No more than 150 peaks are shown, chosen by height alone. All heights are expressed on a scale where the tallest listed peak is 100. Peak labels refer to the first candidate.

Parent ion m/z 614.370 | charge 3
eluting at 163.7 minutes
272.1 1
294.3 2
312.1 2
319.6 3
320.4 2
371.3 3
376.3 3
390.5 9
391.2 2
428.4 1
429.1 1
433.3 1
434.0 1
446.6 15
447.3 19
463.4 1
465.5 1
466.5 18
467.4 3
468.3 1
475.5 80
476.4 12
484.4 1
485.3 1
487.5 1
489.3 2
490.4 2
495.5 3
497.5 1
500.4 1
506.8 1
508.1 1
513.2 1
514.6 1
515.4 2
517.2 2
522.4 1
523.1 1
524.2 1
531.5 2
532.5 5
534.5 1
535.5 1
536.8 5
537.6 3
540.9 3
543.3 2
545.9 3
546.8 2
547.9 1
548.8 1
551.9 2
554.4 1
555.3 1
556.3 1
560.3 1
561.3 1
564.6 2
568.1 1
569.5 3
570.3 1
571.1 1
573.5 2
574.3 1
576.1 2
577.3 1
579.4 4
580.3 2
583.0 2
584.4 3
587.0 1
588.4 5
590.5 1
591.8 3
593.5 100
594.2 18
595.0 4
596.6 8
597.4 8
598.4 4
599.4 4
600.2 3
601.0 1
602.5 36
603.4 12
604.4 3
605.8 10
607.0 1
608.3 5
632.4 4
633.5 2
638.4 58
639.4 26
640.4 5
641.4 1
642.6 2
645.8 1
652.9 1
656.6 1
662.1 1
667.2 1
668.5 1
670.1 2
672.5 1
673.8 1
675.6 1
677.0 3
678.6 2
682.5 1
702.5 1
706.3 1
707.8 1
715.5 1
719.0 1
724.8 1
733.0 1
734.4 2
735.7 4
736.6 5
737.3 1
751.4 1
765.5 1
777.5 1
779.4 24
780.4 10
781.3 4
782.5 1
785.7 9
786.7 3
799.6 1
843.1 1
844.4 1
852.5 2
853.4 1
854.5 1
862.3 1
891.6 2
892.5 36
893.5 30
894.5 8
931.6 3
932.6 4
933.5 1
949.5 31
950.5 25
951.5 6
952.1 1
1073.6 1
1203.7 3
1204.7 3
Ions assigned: y3 (371.3) | y6 (638.4) | y7^2+ (376.3) | y9 (949.5) | y9^2+ (475.5) | y11^2+ (605.8) | b4 (632.4) | b5 (779.4) | b5^2+ (390.5) | b6 (892.5) | b7^2+ (495.5) | b8^2+ (545.9) | b9 (1203.7) | b9^2+ (602.5) | b13^2+ (785.7) | y11-H2O^2+ (596.6) | b9-H2O^2+ (593.5) | b4 isotope (633.5) | y6 isotope (639.4) | b5 isotope (780.4)
Putative peptide: [TMT6plex]-SAPFFIPTIPGLVPR
Certainty: very high, 99%
Modifications: a TMT 6/10/11-plex tag on the N-terminus; Monoisotopic mass: 1840.0814 Da; Share of listed intensity explained: 54%; From protein: WD repeat-containing protein 36 (WDR36, Q8NI36); Position in protein: 730-744; Taxon: Homo sapiens; Precursor neutral mass: 1840.088 Da; Residues whose order the peaks leave open: S1-F4, P10-L12, P14-R15

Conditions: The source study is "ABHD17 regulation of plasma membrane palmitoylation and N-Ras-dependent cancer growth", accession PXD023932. The sample was prepared from Homo sapiens. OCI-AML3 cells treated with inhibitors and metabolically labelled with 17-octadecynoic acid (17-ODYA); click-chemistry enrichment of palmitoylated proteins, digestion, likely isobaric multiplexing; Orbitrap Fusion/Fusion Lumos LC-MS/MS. Proteolytic enzyme: trypsin. For these spectra the fragmentation method was CID. Low-resolution MS/MS; allow 0.5 m/z on fragment masses.